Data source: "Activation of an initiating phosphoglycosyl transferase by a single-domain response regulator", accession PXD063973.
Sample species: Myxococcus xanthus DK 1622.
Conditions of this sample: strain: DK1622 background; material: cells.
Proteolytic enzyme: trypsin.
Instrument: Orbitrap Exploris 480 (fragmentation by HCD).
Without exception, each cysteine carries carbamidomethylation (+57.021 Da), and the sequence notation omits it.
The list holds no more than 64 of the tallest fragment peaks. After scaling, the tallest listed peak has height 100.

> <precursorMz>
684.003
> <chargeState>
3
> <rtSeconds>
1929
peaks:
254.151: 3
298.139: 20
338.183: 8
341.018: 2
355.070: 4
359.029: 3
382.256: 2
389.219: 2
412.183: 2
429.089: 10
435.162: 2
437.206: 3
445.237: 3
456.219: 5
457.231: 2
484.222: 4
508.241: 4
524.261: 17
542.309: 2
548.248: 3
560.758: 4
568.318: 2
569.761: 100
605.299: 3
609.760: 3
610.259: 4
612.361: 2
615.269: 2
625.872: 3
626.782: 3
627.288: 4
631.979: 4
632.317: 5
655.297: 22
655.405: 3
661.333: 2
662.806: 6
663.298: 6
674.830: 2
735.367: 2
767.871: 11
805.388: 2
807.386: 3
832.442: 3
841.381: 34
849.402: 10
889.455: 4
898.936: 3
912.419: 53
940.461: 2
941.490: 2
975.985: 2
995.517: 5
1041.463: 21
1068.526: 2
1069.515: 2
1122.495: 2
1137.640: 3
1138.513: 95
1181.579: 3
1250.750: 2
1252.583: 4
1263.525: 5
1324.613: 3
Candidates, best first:
* VGPVYPLPGGSDPTMGWVAK with a sodium ion in place of a proton (+21.982 Da) (unlocalised)	35%
Peak assignments: b3 = 254.151 | y8^2 = 445.237 | y10-H2O^2 = 548.248 | y18^3 = 631.979 | y18^3 iso1 = 632.317 | y13^2 = 662.806 | y15^2 = 767.871 | y16^2 = 849.402 | y8 = 889.455 | y17^2 = 898.936 | y19^2 = 975.985 | y13 = 1324.613